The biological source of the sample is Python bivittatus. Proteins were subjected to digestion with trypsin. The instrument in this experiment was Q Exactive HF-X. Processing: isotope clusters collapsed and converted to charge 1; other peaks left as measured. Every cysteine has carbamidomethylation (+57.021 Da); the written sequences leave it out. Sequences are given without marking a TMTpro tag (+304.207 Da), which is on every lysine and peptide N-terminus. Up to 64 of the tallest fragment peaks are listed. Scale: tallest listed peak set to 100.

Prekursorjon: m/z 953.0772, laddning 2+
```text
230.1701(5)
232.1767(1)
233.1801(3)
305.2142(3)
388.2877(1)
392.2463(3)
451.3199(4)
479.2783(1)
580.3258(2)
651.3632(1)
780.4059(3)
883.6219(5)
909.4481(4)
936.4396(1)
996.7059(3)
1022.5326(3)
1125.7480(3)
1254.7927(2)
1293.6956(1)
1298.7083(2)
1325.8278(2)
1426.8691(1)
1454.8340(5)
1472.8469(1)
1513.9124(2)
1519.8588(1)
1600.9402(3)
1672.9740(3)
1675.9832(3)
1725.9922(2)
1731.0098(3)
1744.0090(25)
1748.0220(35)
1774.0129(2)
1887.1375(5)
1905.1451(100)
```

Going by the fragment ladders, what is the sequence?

The neutral mass is 1904.140 Da for the 2+ precursor at m/z 953.0772.

With water plus a proton (19.018) as the starting point, the y ladder from the C-terminus reads:
y1 451.3199: +432.3021 = K(+304.21)
y2 883.6219: +432.3020 = K(+304.21)
y3 996.7059: +113.0840 = L/I
y4 1125.7480: +129.0421 = E
y5 1254.7927: +129.0447 = E
y6 1325.8278: +71.0351 = A
y7 1426.8691: +101.0413 = T
y8 1513.9124: +87.0433 = S
Final y -> MH+: 391.23 = S with the terminal +304.21

b series read N-terminus first; origin at a proton (1.007):
b1 392.2463: +391.2390 = S with the terminal +304.21
b2 479.2783: +87.0320 = S
b3 580.3258: +101.0475 = T
b4 651.3632: +71.0374 = A
b5 780.4059: +129.0427 = E
b6 909.4481: +129.0422 = E
b7 1022.5326: +113.0845 = L/I
b8 1454.8340: +432.3014 = K(+304.21)
From the last b ion to the whole peptide (MH+, less water): 432.30 = K(+304.21)

Result: SSTAEEIKK, 1904.140 Da (calculated). The masses do not tell L from I, so that choice is not read from the ladders.

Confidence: near certain, 99%
What each peak is:
451.3199  y(1)
883.6219  y(2)
996.7059  y(3)
1125.7480  y(4)
1254.7927  y(5)
1325.8278  y(6)
1426.8691  y(7)
1513.9124  y(8)
392.2463  b(1)
479.2783  b(2)
580.3258  b(3)
651.3632  b(4)
780.4059  b(5)
909.4481  b(6)
1022.5326  b(7)
1454.8340  b(8)
1905.1451  precursor
305.2142  intact tag